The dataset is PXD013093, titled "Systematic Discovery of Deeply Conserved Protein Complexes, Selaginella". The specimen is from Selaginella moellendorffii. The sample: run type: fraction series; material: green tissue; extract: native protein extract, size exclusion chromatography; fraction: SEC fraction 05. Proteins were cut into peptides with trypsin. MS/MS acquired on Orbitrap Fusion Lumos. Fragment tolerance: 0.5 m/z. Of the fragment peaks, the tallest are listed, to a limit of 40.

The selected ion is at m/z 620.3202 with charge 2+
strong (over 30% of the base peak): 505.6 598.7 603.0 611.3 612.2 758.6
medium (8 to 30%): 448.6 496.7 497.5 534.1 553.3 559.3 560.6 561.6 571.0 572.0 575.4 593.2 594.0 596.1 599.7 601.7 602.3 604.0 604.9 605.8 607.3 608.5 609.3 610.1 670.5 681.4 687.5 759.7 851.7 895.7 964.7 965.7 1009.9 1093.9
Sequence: TENHAQGLLEK 99%
Modified residues: none
Cleavages seen: 8 of 10
Stretches of unproven order: T1-E2, G7-L8
Peak labels:
- y8^2, 448.6
- y9^2, 505.6
- b5, 553.3
- y5, 559.3
- prec-18^2, 611.3
- y6-17, 670.5
- b6, 681.4
- y6, 687.5
- y7, 758.6
- y7 iso1, 759.7
- b8, 851.7
- y8, 895.7
- b9, 964.7
- b9 iso1, 965.7
- b10, 1093.9